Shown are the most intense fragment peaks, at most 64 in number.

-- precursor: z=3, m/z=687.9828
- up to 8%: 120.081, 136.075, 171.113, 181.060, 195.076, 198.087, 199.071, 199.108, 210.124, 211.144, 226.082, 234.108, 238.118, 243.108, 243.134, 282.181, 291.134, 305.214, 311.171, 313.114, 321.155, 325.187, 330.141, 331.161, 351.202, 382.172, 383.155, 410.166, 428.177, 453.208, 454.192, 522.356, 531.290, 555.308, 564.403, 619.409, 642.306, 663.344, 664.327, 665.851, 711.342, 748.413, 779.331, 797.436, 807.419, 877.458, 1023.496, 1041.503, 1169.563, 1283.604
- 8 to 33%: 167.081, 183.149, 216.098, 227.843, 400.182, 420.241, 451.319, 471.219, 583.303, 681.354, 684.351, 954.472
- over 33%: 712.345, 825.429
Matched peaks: 136.075 is imm Y | 171.113 is internal-PT-CO | 183.149 is internal-PL-CO | 199.108 is internal-PT | 211.144 is internal-PL | 216.098 is y2-H2O | 234.108 is y2 | 243.108 is internal-QN | 243.134 is internal-EI | 282.181 is internal-PLA | 305.214 is tag ion | 325.187 is internal-NPL | 330.141 is internal-SQN | 331.161 is y3 | 400.182 is y4-H3PO4 | 420.241 is b1 | 471.219 is y5-H3PO4 | 555.308 is a2 | 583.303 is b2 | 681.354 is y7-H3PO4 | 684.351 is a3 | 712.345 is b3 | 779.331 is y7 | 797.436 is a4 | 807.419 is b4-H2O | 825.429 is b4 | 954.472 is b5 | 1023.496 is b6-H2O | 1041.503 is b6 | 1169.563 is b7 | 1283.604 is b8
Candidate: (+304.21)-DYEIESQNPLAS(+79.97)PTN (prob. 99%)
Formula: C79[13C]7H134N19[15N]2O35P | Protein: FMR1-interacting protein NUFIP2 (NUFIP2, Q7Z417) | Residues: 618-632 | Cleavage: one end was not made by the enzyme

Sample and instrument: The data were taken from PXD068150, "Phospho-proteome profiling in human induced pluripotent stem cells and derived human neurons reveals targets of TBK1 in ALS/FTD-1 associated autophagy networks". Sampled organism(s): Homo sapiens. Sample details: method: TMTpro 18-plex, Orbitrap HCD MS2. Enzyme used for proteolysis: trypsin. Fragmentation mode: HCD.